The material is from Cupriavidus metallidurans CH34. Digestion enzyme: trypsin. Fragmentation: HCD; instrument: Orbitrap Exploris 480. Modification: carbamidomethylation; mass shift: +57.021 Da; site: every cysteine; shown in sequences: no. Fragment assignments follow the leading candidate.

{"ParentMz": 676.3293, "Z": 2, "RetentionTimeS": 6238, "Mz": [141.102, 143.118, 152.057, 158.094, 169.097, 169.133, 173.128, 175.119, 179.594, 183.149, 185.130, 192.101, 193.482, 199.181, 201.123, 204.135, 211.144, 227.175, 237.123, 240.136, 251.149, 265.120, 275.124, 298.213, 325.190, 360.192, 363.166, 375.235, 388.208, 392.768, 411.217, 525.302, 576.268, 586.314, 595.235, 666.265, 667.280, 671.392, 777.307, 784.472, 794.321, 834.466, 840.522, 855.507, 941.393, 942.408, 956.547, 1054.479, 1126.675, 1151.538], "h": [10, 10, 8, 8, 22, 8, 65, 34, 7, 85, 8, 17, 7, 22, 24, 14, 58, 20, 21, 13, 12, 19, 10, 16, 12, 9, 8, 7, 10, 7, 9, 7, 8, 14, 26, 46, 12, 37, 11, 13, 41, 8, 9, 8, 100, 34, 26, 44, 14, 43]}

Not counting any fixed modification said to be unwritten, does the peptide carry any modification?
Negative.

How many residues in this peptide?
Residues: 11.

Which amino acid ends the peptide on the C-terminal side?
R, arginine.

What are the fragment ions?
175.119 -> y1+ +R | 595.235 -> y4+ +MCE | 666.265 -> y5+ +A | 794.321 -> y6+ +Q | 941.393 -> y7+ +F | 1054.479 -> y8+ +L | 1151.538 -> y9+ +P | 576.268 -> y9++ | 201.123 -> b2+ +SL | 158.094 -> y1-NH3+ | 777.307 -> y6-NH3+ | 173.128 -> a2+ | 183.149 -> int(LP-CO) | 211.144 -> int(LP)

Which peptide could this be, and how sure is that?
SLPLFQAMCER
Conf.: very strong, 99%

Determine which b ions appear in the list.
b2.

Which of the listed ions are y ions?
y1, y4, y5, y6, y7, y8 and y9.

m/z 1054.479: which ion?
The ion at m/z 1054.479 is y8+, corresponding to the last 8 residues (LFQAMCER), charge 1+.